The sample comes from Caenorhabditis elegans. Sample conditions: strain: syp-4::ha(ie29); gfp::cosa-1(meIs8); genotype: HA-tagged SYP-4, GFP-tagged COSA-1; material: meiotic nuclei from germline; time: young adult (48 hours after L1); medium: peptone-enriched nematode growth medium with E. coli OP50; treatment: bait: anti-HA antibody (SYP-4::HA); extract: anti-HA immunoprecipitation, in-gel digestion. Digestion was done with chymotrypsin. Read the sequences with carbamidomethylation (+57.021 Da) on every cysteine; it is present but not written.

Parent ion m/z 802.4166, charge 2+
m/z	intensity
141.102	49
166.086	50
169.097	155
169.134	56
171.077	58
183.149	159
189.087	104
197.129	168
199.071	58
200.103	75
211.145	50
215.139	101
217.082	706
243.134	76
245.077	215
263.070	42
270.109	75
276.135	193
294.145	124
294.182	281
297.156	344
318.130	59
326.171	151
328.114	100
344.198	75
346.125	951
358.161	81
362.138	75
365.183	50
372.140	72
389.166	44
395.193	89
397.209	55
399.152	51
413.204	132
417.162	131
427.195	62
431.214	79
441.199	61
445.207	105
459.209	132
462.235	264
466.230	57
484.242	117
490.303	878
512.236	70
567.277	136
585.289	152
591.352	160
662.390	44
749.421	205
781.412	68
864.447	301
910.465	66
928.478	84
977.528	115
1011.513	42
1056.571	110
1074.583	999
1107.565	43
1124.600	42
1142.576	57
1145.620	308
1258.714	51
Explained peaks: 294.182 -> y2 | 490.303 -> y4 | 591.352 -> y5 | 662.390 -> y6 | 749.421 -> y7 | 864.447 -> y8 | 977.528 -> y9 | 1074.583 -> y10 | 1145.620 -> y11 | 1258.714 -> y12 | 217.082 -> b2 | 346.125 -> b3 | 459.209 -> b4 | 1056.571 -> y10-H2O | 199.071 -> b2-H2O | 328.114 -> b3-H2O | 441.199 -> b4-H2O | 512.236 -> b5-H2O | 189.087 -> a2 | 318.130 -> a3 | 431.214 -> a4 | 141.102 -> int AP-CO | 169.097 -> int AP | 169.134 -> int PV-CO | 183.149 -> int PI-CO | 197.129 -> int PV | 211.145 -> int PI | 215.139 -> int EI-CO | 243.134 -> int EI | 245.077 -> int DE | 326.171 -> int PID | 344.198 -> int PVF | 358.161 -> int DEI | 397.209 -> int APID | 413.204 -> int PIDS | 484.242 -> int PIDSA | 585.289 -> int PIDSAT
Candidate: TDEIAPIDSATPVFK - 99%
Mods: none; Molecular formula: C72H114N16O25; Mass error: +2.8 ppm; Share of listed intensity explained: 75%; Backbone bonds with an ion: 11 of 14; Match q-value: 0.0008; From protein: NADH dehydrogenase [ubiquinone] iron-sulfur protein 3, mitochondrial (nuo-2, Q86NC2); Protein positions: 144-158; Precursor neutral mass: 1602.819 Da; Stretches of unproven order: T1-D2, P12-V13, F14-K15